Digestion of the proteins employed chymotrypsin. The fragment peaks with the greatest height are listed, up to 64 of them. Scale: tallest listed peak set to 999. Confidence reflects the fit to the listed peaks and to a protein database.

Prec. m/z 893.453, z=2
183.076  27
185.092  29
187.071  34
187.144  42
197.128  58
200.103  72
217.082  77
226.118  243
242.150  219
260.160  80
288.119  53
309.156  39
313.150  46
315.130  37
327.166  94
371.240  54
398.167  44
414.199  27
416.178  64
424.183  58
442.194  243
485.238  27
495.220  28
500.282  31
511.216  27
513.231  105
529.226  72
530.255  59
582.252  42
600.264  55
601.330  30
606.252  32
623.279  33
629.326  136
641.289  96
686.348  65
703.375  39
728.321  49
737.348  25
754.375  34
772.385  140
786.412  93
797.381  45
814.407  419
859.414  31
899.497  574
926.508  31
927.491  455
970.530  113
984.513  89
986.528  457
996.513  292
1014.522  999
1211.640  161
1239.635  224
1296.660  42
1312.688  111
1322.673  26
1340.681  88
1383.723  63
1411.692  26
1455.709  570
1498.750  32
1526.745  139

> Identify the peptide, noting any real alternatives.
{"TIREEGQISPQTDAQL": "99%"}

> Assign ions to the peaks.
{"185.09": "int SP", "187.07": "int EG", "187.14": "a2", "197.13": "b2-H2O", "200.10": "int AQ", "217.08": "int TD", "226.12": "int PQ", "242.15": "y2-H2O", "260.16": "y2", "288.12": "int TDA", "309.16": "int PQT-H2O", "313.15": "int SPQ", "315.13": "int EGQ", "327.17": "int PQT", "371.24": "b3", "414.20": "int SPQT", "416.18": "int QTDA", "442.19": "int PQTD", "500.28": "b4", "513.23": "int PQTDA", "601.33": "a5", "629.33": "b5", "641.29": "int PQTDAQ", "686.35": "b6", "754.38": "y7-H2O", "772.39": "y7", "786.41": "a7", "797.38": "b7-NH3", "814.41": "b7", "859.41": "y8", "899.50": "a8", "927.49": "b8", "986.53": "a9", "996.51": "b9-H2O", "1014.52": "b9", "1211.64": "a11", "1239.64": "b11", "1312.69": "a12", "1322.67": "b12-H2O", "1340.68": "b12", "1455.71": "b13", "1498.75": "a14", "1526.75": "b14"}

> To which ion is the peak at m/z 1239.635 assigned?
What appears at m/z 1239.635 is b11, namely the first 11 residues (TIREEGQISPQ), charge 1+.

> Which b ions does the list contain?
b3, b4, b5, b6, b7, b8, b9, b11, b12, b13 and b14.

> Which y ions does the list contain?
y2, y7 and y8.